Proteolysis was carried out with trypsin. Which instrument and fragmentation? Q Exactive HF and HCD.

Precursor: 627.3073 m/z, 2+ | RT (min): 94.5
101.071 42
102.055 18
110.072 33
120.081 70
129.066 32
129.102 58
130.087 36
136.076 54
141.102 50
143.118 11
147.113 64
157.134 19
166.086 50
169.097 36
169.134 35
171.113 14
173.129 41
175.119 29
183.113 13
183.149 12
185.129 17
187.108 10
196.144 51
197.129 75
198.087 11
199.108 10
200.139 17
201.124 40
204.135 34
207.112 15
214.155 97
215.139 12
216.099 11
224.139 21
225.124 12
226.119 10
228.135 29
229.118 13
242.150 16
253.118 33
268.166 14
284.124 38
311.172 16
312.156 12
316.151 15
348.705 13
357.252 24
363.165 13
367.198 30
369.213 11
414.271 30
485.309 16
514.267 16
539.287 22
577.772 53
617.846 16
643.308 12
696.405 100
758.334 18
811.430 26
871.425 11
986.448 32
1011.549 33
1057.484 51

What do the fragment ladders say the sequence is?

The precursor is at m/z 627.3073, its charge is 2+, and its neutral mass is 1252.600 Da.

The y series goes from the C-terminus, and its starting value is water plus a proton (19.018):
y1 147.113: +128.095 = K
y2 204.135: +57.022 = G
y3 367.198: +163.063 = Y
y4 514.267: +147.069 = F
y5 643.308: +129.041 = E
y6 758.334: +115.026 = D
y7 871.425: +113.091 = L/I
y8 986.448: +115.023 = D
y9 1057.484: +71.036 = A
MH+ minus the last y ion: 196.12 = a mass that would fit P + V

b ladder, starting at 1.007 for a proton, read from the N-terminus:
b2 197.129: +196.122 = a mass that would fit P + V
b3 268.166: +71.037 = A

What the steps support is {196.122}ADLDEFYGK; they leave the rest open. Leu and Ile weigh the same, so both are written L.

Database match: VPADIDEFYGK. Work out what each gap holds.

The gap of 196.122 is VP, calculated 196.121.
The whole peptide comes to 1252.598 Da, against 1252.600 measured.

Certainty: 0.99
Peak labels: {"y1": 147.113, "y2": 204.135, "y3": 367.198, "y4": 514.267, "y5": 643.308, "y6": 758.334, "y7": 871.425, "y8": 986.448, "y9": 1057.484, "y10(2+)": 577.772, "b2": 197.129, "b3": 268.166, "y1-H2O": 129.102, "y1-NH3": 130.087, "y2-NH3": 187.108, "a2": 169.134, "internal-PAD": 284.124, "imm. E": 102.055, "imm. F": 120.081, "imm. Y": 136.076}